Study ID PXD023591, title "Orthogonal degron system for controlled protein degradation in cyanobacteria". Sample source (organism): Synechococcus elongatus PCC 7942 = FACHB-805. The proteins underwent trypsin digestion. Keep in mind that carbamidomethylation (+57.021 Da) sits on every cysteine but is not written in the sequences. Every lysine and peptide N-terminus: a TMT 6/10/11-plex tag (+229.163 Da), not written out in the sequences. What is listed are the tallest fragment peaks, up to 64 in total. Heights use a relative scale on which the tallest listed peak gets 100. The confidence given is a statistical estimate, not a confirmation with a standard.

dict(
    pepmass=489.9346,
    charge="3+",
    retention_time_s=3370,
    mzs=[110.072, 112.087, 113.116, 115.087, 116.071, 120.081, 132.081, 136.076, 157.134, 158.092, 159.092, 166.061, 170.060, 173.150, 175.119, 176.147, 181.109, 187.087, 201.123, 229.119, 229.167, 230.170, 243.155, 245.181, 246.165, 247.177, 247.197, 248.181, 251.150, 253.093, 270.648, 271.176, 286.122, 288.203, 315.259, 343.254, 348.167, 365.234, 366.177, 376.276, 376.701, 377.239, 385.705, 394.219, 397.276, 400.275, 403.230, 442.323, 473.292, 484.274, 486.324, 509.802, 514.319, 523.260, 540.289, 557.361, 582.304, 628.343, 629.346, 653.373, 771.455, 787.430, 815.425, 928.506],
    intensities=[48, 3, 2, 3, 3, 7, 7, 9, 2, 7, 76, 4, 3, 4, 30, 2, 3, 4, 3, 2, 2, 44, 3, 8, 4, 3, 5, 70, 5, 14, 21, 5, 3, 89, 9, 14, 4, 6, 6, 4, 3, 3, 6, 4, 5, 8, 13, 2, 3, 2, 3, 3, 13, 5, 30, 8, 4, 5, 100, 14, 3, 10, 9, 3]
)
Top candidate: IGNDWIHDLR
Estimated probability: 0.99
Modifications: only the fixed ones; Molecular formula: C63[13C]4H103N18[15N]O18; Error: -0.9 ppm; Matched intensity: 73%; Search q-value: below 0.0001; Order not shown by the fragments: none
Annotated peaks:
110.07  H immonium
112.09  R-NH3 immonium
158.09  y1-NH3
159.09  W immonium
175.12  y1
201.12  int. DL-CO
229.12  int. DL
230.17  cleaved tag
251.15  int. IH
253.09  int. HD
270.65  y4 2+
271.18  y2-NH3
288.20  y2
315.26  a1
343.25  b1
366.18  int. IHD
400.28  b2
403.23  y3
486.32  a3
514.32  b3
523.26  y4-NH3
540.29  y4
629.35  b4
653.37  y5
787.43  a5
815.43  b5
928.51  b6